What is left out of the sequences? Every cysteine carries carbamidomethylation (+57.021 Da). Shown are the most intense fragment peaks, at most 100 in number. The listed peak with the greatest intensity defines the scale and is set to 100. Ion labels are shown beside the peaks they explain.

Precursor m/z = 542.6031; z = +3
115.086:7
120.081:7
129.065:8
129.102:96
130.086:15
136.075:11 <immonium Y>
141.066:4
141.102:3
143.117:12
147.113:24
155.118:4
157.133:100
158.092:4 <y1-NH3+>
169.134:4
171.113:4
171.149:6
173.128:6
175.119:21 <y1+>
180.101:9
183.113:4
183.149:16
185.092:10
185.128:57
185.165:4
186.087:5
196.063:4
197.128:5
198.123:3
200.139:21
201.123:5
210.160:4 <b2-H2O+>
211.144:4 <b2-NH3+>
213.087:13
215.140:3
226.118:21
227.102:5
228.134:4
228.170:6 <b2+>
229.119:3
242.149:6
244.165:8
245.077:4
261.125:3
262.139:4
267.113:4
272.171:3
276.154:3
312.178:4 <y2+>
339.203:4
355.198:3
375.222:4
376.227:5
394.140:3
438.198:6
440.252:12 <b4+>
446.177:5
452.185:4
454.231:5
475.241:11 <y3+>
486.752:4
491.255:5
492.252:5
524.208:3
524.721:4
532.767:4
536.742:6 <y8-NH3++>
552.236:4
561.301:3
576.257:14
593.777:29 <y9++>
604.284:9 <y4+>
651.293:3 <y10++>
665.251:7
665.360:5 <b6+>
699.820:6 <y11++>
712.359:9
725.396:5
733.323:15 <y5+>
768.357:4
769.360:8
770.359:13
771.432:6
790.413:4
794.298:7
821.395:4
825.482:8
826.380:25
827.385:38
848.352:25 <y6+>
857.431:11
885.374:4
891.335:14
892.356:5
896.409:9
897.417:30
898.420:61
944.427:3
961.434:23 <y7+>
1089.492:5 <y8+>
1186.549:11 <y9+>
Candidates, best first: {"KVPDPQLDEEYHR": "high"}
Calculated monoisotopic mass: 1624.7845 Da
Error: +1.8 ppm

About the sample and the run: In terms of species, the sample is from Danio rerio. Conditions of this sample: material: whole brain homogenate. The proteins underwent trypsin digestion. Spectrometer: Q Exactive.